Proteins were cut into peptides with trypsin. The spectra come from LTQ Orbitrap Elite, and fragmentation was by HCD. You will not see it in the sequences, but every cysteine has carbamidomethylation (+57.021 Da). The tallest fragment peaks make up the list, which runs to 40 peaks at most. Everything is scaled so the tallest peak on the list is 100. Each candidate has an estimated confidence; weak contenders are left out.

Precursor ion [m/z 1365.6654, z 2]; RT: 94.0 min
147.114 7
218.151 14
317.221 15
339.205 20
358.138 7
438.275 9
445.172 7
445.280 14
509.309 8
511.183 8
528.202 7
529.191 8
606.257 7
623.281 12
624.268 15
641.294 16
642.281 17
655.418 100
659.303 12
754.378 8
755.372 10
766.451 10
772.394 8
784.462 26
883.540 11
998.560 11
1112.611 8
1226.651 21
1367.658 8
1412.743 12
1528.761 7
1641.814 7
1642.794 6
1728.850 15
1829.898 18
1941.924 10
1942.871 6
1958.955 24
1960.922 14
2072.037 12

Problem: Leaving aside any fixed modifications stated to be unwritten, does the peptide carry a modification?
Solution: No.

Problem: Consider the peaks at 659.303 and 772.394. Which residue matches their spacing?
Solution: The interval measures 113.091 and matches leucine or isoleucine (L/I), residue mass 113.084.

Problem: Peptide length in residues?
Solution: A total of 26 residues.

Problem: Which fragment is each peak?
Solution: [(147.114, "y1 +K"), (218.151, "y2 +A"), (317.221, "y3 +V"), (445.280, "y4 +Q"), (655.418, "y6 +PL"), (784.462, "y7 +E"), (883.540, "y8 +V"), (998.560, "y9 +D"), (1112.611, "y10 +N"), (1226.651, "y11 +N"), (1412.743, "y13 +SV"), (1641.814, "y15 +ND"), (1728.850, "y16 +S"), (1829.898, "y17 +T"), (1958.955, "y18 +E"), (2072.037, "y19 +I"), (358.138, "b4"), (445.172, "b5 +S"), (659.303, "b7 +TL"), (772.394, "b8 +I"), (766.451, "y7-H2O"), (1941.924, "y18-NH3"), (529.191, "b6-NH3"), (641.294, "b7-H2O"), (642.281, "b7-NH3"), (754.378, "b8-H2O"), (339.205, "internal-PLQ"), (438.275, "internal-PLQV"), (509.309, "internal-PLQVA")]

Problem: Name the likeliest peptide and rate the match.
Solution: GADNSTLIETSNDSVNNDVEPLQVAK (near certain, 99%)

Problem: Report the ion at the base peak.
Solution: m/z 655.418, ion y6, the last 6 residues (PLQVAK), charge 1+.

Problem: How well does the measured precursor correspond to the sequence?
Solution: +6.3 ppm, based on a calculated m/z of 1365.6569.

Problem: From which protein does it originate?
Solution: Probable electron transfer flavoprotein subunit beta (CAALFM_CR09510CA, A0A1D8PTZ6), residues 85 to 110.